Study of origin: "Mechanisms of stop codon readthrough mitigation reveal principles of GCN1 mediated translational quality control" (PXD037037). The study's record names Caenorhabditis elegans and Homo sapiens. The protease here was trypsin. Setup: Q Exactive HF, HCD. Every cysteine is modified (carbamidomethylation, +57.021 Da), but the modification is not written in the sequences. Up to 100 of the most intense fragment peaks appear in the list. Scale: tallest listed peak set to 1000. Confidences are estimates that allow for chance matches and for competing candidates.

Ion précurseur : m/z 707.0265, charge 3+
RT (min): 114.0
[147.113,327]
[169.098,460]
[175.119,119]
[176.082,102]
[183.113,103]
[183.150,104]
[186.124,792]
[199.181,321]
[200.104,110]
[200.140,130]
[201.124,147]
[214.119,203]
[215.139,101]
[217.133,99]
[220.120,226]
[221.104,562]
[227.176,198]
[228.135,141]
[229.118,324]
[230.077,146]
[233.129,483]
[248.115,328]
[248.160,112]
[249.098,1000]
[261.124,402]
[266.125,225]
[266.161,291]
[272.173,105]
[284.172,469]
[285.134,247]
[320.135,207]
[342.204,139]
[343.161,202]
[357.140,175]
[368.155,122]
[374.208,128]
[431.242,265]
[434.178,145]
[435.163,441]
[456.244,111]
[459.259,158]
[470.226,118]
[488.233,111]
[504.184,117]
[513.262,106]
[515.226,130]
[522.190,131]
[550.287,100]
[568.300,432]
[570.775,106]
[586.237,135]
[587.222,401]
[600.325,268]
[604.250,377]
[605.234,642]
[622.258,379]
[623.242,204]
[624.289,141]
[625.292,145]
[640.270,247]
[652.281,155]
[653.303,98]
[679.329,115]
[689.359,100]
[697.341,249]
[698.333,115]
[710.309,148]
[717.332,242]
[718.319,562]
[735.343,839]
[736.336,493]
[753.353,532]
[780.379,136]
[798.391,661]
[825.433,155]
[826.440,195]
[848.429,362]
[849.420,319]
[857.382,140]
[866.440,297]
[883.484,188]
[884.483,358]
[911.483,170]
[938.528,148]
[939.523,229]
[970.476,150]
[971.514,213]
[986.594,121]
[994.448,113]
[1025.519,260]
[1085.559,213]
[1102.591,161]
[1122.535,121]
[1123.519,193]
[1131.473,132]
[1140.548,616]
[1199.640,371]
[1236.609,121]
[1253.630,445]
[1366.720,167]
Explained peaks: y1 at 147.11, y2 at 284.17, y3 at 431.24, y4 at 568.30, y5 at 697.34, y6 at 798.39, y7 at 911.48, y7^2 at 456.24, y8 at 1025.52, y8^2 at 513.26, y9 at 1140.55, y9^2 at 570.78, y10 at 1253.63, y11 at 1366.72, b2 at 266.13, b6 at 640.27, b7 at 753.35, b8 at 866.44, y2-H2O at 266.16, y4-H2O at 550.29, y5-H2O at 679.33, y6-H2O at 780.38, y9-H2O at 1122.54, y9-NH3 at 1123.52, y10-NH3 at 1236.61, y14-H2O^2 at 825.43, b2-H2O at 248.12, b2-NH3 at 249.10, b3-NH3 at 320.14, b4-H2O at 434.18, b4-NH3 at 435.16, b5-NH3 at 522.19, b6-H2O at 622.26, b6-NH3 at 623.24, b7-H2O at 735.34, b7-NH3 at 736.34, b8-H2O at 848.43, b8-NH3 at 849.42, II-CO internal at 199.18, NL-CO internal at 200.14, ID-CO internal at 201.12, TI internal at 215.14, II internal at 227.18, NL internal at 228.14, ID internal at 229.12, DN internal at 230.08, HF internal at 285.13, IID internal at 342.20, IDN internal at 343.16, TEH internal at 368.16, TEHF internal at 515.23
Possible identities:
1) QHADSTIIIDNLTEHFHK, probability 99%
Mods: none
Error: +3.9 ppm
Cleavages seen: 13 of 17
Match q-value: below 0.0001
Source protein: GST N-terminal domain-containing protein (faxc-1, Q9NA74)
Protein positions: 73-90
Protein's organism: Caenorhabditis elegans
Measured neutral mass: 2118.058 Da